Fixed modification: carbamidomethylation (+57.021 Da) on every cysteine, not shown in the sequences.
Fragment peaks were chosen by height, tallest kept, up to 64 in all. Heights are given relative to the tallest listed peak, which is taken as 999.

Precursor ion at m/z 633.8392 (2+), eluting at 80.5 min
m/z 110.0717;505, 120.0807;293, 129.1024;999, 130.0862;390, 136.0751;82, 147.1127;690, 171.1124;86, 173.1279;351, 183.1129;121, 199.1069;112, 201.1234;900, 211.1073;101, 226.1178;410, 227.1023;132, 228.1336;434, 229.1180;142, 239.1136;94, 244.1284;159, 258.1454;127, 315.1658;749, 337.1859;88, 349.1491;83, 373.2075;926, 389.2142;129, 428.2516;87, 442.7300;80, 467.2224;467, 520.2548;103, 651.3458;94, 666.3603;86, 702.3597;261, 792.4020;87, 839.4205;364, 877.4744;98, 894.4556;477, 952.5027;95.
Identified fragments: 147.1127 is y1+, 373.2075 is y3+, 702.3597 is y6+, 839.4205 is y7+, 952.5027 is y8+, 244.1284 is b2+, 315.1658 is b3+, 428.2516 is b4+, 666.3603 is b6+, 894.4556 is b8+, 129.1024 is y1-H2O+, 130.0862 is y1-NH3+, 258.1454 is y2-H2O+, 226.1178 is b2-H2O+, 171.1124 is int VA, 199.1069 is int PE-CO, 201.1234 is int LD-CO, 227.1023 is int PE, 229.1180 is int LD, 239.1136 is int HT, 467.2224 is int HTLD, 110.0717 is immonium H
First choice: [Carbamyl]-TVAIHTLDPEK (0.90)
Molecular formula: C55H91N15O19
Matched intensity: 79%
Residues whose order the peaks leave open: T1-V2, L7-D8, P9-E10

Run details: Digest: trypsin. Measurements were performed with Q Exactive Plus as the instrument.